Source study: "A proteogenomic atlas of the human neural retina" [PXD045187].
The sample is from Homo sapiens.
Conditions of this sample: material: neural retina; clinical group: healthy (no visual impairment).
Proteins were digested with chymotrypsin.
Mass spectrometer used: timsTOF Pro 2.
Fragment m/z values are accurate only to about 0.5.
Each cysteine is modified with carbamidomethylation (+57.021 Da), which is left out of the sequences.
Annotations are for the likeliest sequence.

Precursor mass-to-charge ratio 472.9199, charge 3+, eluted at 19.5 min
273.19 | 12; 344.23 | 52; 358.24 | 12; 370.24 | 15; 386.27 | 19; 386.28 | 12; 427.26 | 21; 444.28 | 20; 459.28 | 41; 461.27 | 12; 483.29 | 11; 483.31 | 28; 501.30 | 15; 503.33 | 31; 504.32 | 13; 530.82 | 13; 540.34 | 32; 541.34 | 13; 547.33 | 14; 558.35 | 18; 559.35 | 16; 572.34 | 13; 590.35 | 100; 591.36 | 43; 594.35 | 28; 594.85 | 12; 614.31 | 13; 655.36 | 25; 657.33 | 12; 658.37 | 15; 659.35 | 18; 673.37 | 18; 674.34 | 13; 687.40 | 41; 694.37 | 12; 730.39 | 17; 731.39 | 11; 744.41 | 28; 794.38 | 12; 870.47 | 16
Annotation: 503.33 y4+, 590.35 y5+, 687.40 y6+, 344.23 y6++, 744.41 y7+, 594.35 y11++, 658.37 y12++, 358.24 b3+, 459.28 b4+, 558.35 b5+, 673.37 b6+, 730.39 b7+, 572.34 y5-H2O+, 540.34 b5-H2O+, 655.36 b6-H2O+, 504.32 y4+ iso1, 591.36 y5+ iso1
Sequence: TQKTVDGPSGKLW
Probability correct: 99%
Runners-up: none
Theoretical neutral mass: 1415.7409 Da; Precursor error: -2.1 ppm; Share of listed intensity explained: 61%; Bonds covered: 9 of 12; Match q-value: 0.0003; Cleavage: one end was not made by the enzyme; Residues whose order the peaks leave open: G10-W13